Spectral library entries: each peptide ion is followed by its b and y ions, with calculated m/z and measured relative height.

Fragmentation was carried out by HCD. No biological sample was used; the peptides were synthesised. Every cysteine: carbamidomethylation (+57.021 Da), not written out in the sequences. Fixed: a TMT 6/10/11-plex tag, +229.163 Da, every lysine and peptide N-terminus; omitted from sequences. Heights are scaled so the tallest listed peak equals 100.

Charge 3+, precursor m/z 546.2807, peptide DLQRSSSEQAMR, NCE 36
mz 175.119 abund 78 <y1>
mz 306.159 abund 8 <y2>
mz 345.197 abund 48 <b1>
mz 361.169 abund 2 <y6²⁺>
mz 371.724 abund 34 <b4²⁺>
mz 377.197 abund 17 <y3>
mz 415.240 abund 6 <b5²⁺>
mz 458.281 abund 37 <b2>
mz 458.756 abund 7 <b6²⁺>
mz 502.272 abund 11 <b7²⁺>
mz 505.255 abund 41 <y4>
mz 526.251 abund 6 <y9²⁺>
mz 566.793 abund 60 <b8²⁺>
mz 586.340 abund 22 <b3>
mz 590.280 abund 6 <y10²⁺>
mz 630.823 abund 85 <b9²⁺>
mz 634.298 abund 20 <y5>
mz 646.822 abund 87 <y11²⁺>
mz 666.341 abund 100 <b10²⁺>
mz 721.330 abund 26 <y6>
mz 731.862 abund 39 <b11²⁺>
mz 808.362 abund 24 <y7>
mz 895.394 abund 35 <y8>
mz 1132.580 abund 3 <b8>

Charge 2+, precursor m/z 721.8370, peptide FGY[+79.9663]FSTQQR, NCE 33
mz 175.119 abund 100 <y1>
mz 303.178 abund 36 <y2>
mz 377.239 abund 66 <b1>
mz 431.236 abund 28 <y3>
mz 434.260 abund 24 <b2>
mz 532.284 abund 16 <y4>
mz 619.316 abund 11 <y5>
mz 677.290 abund 31 <b3>
mz 766.384 abund 11 <y6>
mz 824.358 abund 38 <b4>
mz 911.390 abund 22 <b5>
mz 1012.438 abund 9 <b6>
mz 1066.435 abund 43 <y8>
mz 1140.496 abund 23 <b7>
mz 1268.555 abund 34 <b8>

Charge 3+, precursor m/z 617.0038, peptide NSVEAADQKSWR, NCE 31
mz 175.119 abund 14 <y1>
mz 467.277 abund 100 <y5²⁺>
mz 595.828 abund 29 <y8²⁺>
mz 659.356 abund 14 <b4>
mz 837.946 abund 14 <b11²⁺>
mz 916.457 abund 43 <b7>

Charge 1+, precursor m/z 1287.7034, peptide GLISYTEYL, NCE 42
mz 287.192 abund 98 <b1>
mz 295.165 abund 1 <y2>
mz 400.276 abund 100 <b2>
mz 513.360 abund 38 <b3>
mz 600.392 abund 29 <b4>
mz 763.455 abund 5 <b5>
mz 864.503 abund 3 <b6>

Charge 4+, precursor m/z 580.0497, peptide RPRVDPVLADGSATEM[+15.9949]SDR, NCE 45
mz 175.119 abund 39 <y1>
mz 285.178 abund 17 <b5³⁺>
mz 290.146 abund 6 <y2>
mz 317.529 abund 9 <b6³⁺>
mz 320.216 abund 5 <b3²⁺>
mz 350.552 abund 4 <b7³⁺>
mz 369.750 abund 6 <b4²⁺>
mz 377.178 abund 16 <y3>
mz 386.271 abund 5 <b1>
mz 388.247 abund 1 <b8³⁺>
mz 427.264 abund 100 <b5²⁺>
mz 450.268 abund 4 <b10³⁺>
mz 475.790 abund 8 <b6²⁺>
mz 524.213 abund 10 <y4>
mz 525.325 abund 22 <b7²⁺>
mz 581.867 abund 12 <b8²⁺>
mz 617.385 abund 6 <b9²⁺>
mz 639.425 abund 1 <b3>
mz 653.256 abund 7 <y5>
mz 674.899 abund 12 <b10²⁺>
mz 703.409 abund 7 <b11²⁺>
mz 746.925 abund 2 <b12²⁺>
mz 754.304 abund 5 <y6>
mz 825.341 abund 2 <y7>
mz 853.521 abund 7 <b5>
mz 1049.642 abund 1 <b7>

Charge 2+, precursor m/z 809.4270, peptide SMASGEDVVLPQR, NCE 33
mz 175.119 abund 47 <y1>
mz 303.178 abund 4 <y2>
mz 317.202 abund 42 <b1>
mz 400.230 abund 61 <y3>
mz 448.243 abund 41 <b2>
mz 513.314 abund 23 <y4>
mz 519.280 abund 36 <b3>
mz 606.312 abund 20 <b4>
mz 612.383 abund 9 <y5>
mz 663.333 abund 6 <b5>
mz 711.451 abund 100 <y6>
mz 792.376 abund 22 <b6>
mz 826.478 abund 18 <y7>
mz 907.403 abund 94 <b7>
mz 955.521 abund 5 <y8>
mz 1006.471 abund 37 <b8>
mz 1012.542 abund 14 <y9>
mz 1099.574 abund 24 <y10>
mz 1105.540 abund 45 <b9>
mz 1170.611 abund 20 <y11>
mz 1218.624 abund 39 <b10>
mz 1301.652 abund 14 <y12>

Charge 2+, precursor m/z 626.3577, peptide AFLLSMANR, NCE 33
mz 175.119 abund 79 <y1>
mz 301.207 abund 79 <b1>
mz 360.199 abund 7 <y3>
mz 448.276 abund 46 <b2>
mz 491.239 abund 7 <y4>
mz 561.360 abund 76 <b3>
mz 578.271 abund 38 <y5>
mz 674.444 abund 75 <b4>
mz 691.356 abund 41 <y6>
mz 761.476 abund 90 <b5>
mz 804.440 abund 48 <y7>
mz 892.516 abund 45 <b6>
mz 951.508 abund 100 <y8>
mz 963.553 abund 52 <b7>
mz 1077.596 abund 36 <b8>